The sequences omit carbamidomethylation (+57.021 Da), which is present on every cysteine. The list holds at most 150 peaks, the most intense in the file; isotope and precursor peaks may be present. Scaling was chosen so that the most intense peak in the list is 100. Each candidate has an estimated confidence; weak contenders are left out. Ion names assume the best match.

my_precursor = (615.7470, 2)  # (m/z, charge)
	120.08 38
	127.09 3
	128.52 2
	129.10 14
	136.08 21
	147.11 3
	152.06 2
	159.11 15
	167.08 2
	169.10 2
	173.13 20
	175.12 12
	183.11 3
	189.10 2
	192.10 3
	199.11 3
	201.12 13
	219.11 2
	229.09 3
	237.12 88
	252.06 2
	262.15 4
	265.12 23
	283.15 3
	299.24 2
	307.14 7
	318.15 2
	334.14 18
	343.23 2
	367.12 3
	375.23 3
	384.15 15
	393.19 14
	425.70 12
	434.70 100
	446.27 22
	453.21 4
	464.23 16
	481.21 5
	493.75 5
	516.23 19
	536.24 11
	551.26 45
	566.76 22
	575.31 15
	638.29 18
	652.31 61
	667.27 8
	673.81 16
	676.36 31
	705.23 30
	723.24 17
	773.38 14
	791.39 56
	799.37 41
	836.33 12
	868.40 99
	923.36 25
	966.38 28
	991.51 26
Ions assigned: [(120.08, "Imm-F"), (136.08, "Imm-Y"), (175.12, "y1+"), (237.12, "a2+"), (262.15, "y2+"), (265.12, "b2+"), (318.15, "y6-NH3++"), (334.14, "b3-H3PO4+"), (393.19, "y3+"), (434.70, "y8-H3PO4++"), (464.23, "y4+"), (481.21, "b4-H3PO4+"), (516.23, "y9-H3PO4++"), (551.26, "y5+"), (566.76, "precursor-H3PO4++"), (652.31, "y6+"), (799.37, "y7+"), (868.40, "y8-H3PO4+"), (966.38, "y8+")]
Leading candidate: TYS[Phospho]FTSAMSR
Estimated confidence: very high, 99%
Alternative assignments: nothing close
Modified residues: phosphorylation on S3
Calculated monoisotopic mass: 1229.4788 Da
Precursor mass error: +0.5 ppm
Intensity explained: 59%
Backbone bonds with an ion: 8 of 9
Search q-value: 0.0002
Protein's organism: Homo sapiens
Measured neutral mass: 1229.479 Da

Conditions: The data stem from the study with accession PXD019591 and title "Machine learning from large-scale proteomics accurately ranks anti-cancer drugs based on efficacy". Material from Homo sapiens was analysed. The sample: material: cancer cell line. Proteins were cut into peptides with trypsin. Measured on Q Exactive Plus.